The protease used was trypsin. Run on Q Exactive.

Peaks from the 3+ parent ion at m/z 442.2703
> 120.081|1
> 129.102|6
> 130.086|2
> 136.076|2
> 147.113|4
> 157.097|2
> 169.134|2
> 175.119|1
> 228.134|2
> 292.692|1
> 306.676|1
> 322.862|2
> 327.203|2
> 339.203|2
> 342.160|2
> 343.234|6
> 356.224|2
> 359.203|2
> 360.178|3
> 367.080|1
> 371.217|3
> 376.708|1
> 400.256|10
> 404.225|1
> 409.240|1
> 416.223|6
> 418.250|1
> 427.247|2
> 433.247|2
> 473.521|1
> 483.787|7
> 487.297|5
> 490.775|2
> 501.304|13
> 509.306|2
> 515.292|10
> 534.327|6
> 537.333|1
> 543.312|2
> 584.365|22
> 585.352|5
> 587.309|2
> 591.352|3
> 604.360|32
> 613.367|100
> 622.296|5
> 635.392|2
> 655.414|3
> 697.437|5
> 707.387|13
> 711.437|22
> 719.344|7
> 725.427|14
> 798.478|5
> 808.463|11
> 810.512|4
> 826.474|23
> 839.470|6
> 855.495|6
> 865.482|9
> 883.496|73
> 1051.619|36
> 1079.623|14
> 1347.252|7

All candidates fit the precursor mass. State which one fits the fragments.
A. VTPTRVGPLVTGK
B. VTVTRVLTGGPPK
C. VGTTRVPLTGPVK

C, which is VGTTRVPLTGPVK.

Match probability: 99%
Peak annotations:
147.11	y1+
343.23	y3+
400.26	y4+
501.30	y5+
711.44	y7+
356.22	y7++
810.51	y8+
534.33	y10++
613.37	y12++
157.10	b2+
515.29	b5+
1079.62	b11+
130.09	y1-NH3+
604.36	y12-H2O++
129.10	a2+
487.30	a5+
1051.62	a11+
359.20	TTR internal
416.22	GTTR internal